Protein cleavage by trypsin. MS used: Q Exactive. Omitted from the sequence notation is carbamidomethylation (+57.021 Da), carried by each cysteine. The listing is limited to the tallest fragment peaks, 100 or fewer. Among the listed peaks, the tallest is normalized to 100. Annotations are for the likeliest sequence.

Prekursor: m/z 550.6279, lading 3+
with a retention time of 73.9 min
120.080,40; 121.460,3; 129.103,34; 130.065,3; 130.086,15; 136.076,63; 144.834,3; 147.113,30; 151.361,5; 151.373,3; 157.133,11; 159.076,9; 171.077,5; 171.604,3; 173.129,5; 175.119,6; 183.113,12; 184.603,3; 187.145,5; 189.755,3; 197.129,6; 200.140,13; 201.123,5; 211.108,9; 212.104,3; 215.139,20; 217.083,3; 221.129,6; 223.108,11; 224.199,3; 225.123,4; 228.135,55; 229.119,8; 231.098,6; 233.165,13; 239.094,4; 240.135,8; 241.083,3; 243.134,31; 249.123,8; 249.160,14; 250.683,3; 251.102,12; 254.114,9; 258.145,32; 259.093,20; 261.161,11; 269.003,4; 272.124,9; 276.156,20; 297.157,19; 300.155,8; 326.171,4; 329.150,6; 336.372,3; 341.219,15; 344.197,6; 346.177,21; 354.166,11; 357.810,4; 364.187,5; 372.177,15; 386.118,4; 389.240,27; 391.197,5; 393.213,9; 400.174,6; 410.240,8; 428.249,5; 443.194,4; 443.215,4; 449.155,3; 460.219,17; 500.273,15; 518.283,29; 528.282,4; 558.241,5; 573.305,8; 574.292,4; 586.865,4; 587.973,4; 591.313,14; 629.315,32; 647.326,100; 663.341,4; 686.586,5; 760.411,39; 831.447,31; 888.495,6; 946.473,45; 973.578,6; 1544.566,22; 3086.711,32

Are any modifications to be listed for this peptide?
No modifications to list.

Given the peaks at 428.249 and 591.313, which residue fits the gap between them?
Peak-to-peak difference 163.064; matches tyrosine (Y), residue mass 163.063.

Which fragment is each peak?
147.11 [y1], 276.16 [y2], 389.24 [y3], 518.28 [y4], 647.33 [y5], 760.41 [y6], 831.45 [y7], 946.47 [y8], 228.14 [b2], 341.22 [b3], 428.25 [b4], 591.31 [b5], 129.10 [y1-H2O], 130.09 [y1-NH3], 258.15 [y2-H2O], 500.27 [y4-H2O], 629.32 [y5-H2O], 211.11 [b2-NH3], 410.24 [b4-H2O], 573.31 [b5-H2O], 574.29 [b5-NH3], 200.14 [a2], 173.13 [int LS-CO], 183.11 [int LS-H2O], 201.12 [int LS], 215.14 [int LE-CO], 223.11 [int SY-CO], 225.12 [int LE-H2O], 229.12 [int ID], 231.10 [int EE-CO], 241.08 [int EE-H2O], 243.13 [int LE], 251.10 [int SY], 259.09 [int EE], 300.16 [int IDA], 346.18 [int LSY-H2O], 354.17 [int LEE-H2O], 364.19 [int LSY], 372.18 [int LEE], 443.22 [int ALEE], 136.08 [imm Y]

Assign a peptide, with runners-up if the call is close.
LNLSYIDALEELEK, probability 0.99